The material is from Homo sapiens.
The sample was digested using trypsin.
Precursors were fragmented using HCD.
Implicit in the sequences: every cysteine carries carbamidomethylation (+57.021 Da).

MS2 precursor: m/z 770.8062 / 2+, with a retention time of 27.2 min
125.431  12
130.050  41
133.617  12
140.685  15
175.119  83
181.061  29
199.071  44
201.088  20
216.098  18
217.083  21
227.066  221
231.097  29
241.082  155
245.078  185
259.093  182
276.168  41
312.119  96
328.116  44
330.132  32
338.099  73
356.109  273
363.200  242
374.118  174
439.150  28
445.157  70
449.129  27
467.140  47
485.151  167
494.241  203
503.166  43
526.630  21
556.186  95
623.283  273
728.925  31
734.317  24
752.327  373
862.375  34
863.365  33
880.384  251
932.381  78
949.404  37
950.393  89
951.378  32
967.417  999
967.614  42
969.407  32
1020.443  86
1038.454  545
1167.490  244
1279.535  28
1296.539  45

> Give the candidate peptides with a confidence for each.
EDEEASQEEMSTR 99%

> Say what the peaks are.
175.119 y1; 201.088 int(EA); 216.098 int(SQ); 217.083 a2; 227.066 b2-H2O; 231.097 int(EE-CO); 241.082 int(EE-H2O); 245.078 b2; 259.093 int(EE); 276.168 y2; 312.119 int(EEA-H2O); 330.132 int(EEA); 356.109 b3-H2O; 363.200 y3; 374.118 b3; 445.157 int(DEEA); 485.151 b4-H2O; 494.241 y4; 503.166 b4; 556.186 b5-H2O; 623.283 y5; 734.317 y6-H2O; 752.327 y6; 862.375 y7-H2O; 863.365 y7-NH3; 880.384 y7; 949.404 y8-H2O; 950.393 y8-NH3; 967.417 y8; 1020.443 y9-H2O; 1038.454 y9; 1167.490 y10; 1296.539 y11

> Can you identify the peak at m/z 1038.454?
The ion y9 gives the peak at m/z 1038.454; it corresponds to the last 9 residues (ASQEEMSTR), charge 1+.

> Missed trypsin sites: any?
Zero missed sites.

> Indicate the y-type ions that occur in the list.
y1, y2, y3, y4, y5, y6, y7, y8, y9, y10 and y11.

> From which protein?
Sestrin-3 (SESN3, P58005), residues 277 to 289.